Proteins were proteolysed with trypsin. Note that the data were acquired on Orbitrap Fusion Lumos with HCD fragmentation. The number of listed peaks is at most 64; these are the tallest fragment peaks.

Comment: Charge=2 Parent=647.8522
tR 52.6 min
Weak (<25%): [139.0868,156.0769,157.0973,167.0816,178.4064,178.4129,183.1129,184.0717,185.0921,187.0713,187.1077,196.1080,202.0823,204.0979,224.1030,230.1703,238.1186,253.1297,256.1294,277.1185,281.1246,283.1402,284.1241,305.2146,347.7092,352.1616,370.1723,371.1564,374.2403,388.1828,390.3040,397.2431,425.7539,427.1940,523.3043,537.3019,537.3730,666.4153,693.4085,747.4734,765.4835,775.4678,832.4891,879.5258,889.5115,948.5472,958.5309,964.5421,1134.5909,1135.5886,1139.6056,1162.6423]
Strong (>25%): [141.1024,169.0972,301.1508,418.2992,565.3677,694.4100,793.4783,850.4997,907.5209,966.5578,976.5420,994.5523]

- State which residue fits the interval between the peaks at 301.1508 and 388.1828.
  They sit 87.0320 apart, and that matches serine (S) (residue mass 87.0320).

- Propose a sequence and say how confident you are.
  [TMTpro]-LFEVGGSPAN
How sure: confident
Close rivals: none close

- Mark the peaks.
  141.1024 internal PA-CO; 157.0973 internal VG; 167.0816 internal SP-H2O; 169.0972 internal PA; 184.0717 internal GGS-H2O; 185.0921 internal SP; 187.0713 y2-NH3; 202.0823 internal GGS; 204.0979 y2; 238.1186 internal SPA-H2O; 256.1294 internal SPA; 277.1185 internal FE; 283.1402 y3-H2O; 284.1241 y3-NH3; 301.1508 y3; 305.2146 whole tag; 370.1723 y4-H2O; 371.1564 y4-NH3; 388.1828 y4; 390.3040 a1; 418.2992 b1; 427.1940 y5-H2O; 537.3730 a2; 565.3677 b2; 666.4153 a3; 694.4100 b3; 765.4835 a4; 775.4678 b4-H2O; 793.4783 b4; 832.4891 b5-H2O; 850.4997 b5; 879.5258 a6; 889.5115 b6-H2O; 907.5209 b6; 966.5578 a7; 976.5420 b7-H2O; 994.5523 b7; 1162.6423 b9

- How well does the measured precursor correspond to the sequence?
  Referenced to the computed m/z of 647.8518, the error is +0.7 ppm.